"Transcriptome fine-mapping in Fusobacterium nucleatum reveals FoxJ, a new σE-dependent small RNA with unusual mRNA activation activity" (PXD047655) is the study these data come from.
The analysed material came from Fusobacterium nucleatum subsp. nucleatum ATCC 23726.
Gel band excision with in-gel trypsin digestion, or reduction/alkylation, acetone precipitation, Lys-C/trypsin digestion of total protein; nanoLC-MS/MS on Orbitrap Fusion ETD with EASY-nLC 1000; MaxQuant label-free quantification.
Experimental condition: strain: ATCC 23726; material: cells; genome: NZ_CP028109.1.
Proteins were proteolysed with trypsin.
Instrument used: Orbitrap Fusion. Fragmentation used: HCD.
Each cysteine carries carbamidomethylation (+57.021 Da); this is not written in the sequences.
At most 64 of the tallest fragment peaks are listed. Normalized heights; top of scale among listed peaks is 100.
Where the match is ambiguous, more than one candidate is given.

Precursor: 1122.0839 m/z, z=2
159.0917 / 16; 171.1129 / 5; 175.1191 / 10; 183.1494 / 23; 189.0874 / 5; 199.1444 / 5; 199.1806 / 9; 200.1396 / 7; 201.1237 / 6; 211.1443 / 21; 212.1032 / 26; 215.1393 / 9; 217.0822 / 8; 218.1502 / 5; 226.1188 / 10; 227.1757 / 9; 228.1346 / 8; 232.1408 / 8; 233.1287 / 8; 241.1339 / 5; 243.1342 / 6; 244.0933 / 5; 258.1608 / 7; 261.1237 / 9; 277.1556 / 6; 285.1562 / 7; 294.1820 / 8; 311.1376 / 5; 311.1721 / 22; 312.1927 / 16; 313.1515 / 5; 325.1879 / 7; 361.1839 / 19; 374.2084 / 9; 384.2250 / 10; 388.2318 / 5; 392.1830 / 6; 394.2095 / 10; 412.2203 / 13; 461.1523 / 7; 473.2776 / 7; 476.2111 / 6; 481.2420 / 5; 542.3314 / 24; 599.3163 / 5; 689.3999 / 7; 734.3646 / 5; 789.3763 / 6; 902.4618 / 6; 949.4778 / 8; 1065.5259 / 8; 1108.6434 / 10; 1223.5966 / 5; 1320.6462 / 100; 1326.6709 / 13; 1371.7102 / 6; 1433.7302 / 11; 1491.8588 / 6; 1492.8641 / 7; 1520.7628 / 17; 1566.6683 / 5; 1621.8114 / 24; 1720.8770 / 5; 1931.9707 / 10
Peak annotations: 175.12 is y1; 183.15 is a2; 189.09 is internal TS; 201.12 is internal VT; 211.14 is b2; 212.10 is internal PN; 215.14 is internal IT; 232.14 is y2; 243.13 is internal LE; 277.16 is internal YL; 294.18 is b3-H2O; 311.17 is internal PNV; 312.19 is b3; 313.15 is internal TPN; 361.18 is y3; 412.22 is internal TPNV; 476.21 is y4; 789.38 is y7; 902.46 is y8; 1065.53 is y9; 1223.60 is y11; 1320.65 is y12; 1433.73 is y13; 1520.76 is y14; 1621.81 is y15; 1720.88 is y16; 1931.97 is y18
Likeliest peptide: PITPNVTSLPSAYLALEDEGR, 99%
Molecular formula: C99H159N25O34
Theoretical neutral mass: 2242.1481 Da
Precursor error: +2.3 ppm
Share of listed intensity explained: 58%
Bond coverage: 15 of 20
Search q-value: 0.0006
Species: Fusobacterium nucleatum
Order not shown by the fragments: P1-I2, P4-N5, S11-A12, A15-E17